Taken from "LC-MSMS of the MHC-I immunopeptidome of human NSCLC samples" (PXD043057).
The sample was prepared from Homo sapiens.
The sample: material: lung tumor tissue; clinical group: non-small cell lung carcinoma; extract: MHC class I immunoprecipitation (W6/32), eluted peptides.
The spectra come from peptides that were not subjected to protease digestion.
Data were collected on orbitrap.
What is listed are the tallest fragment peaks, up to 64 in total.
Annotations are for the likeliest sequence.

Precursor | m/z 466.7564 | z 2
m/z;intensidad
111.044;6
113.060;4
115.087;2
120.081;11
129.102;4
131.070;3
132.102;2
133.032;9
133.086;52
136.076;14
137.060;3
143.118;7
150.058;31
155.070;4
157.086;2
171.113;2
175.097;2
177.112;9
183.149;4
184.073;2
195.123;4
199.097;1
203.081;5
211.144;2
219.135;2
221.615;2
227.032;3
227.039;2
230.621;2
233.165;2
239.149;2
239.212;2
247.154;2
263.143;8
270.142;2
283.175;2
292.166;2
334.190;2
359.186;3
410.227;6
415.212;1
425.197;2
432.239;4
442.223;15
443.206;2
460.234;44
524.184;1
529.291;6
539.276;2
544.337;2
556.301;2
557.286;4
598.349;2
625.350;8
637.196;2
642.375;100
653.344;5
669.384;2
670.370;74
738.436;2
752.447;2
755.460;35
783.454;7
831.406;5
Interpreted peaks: 150.058 is y1; 221.615 is b4-H2O^2+; 230.621 is b4^2+; 263.143 is y2; 270.142 is b2-H2O; 359.186 is b3; 432.239 is a4; 442.223 is b4-H2O; 443.206 is b4-NH3; 460.234 is b4; 529.291 is a5; 539.276 is b5-H2O; 557.286 is b5; 642.375 is a6; 653.344 is b6-NH3; 670.370 is b6; 755.460 is a7; 783.454 is b7
Top hit: RMATPLLM (0.99)
Molecular formula: C40H73N11O10S2
Theoretical neutral mass: 931.4983 Da
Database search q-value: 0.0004
Observed mass: 931.498 Da
Residues whose order the peaks leave open: R1-A3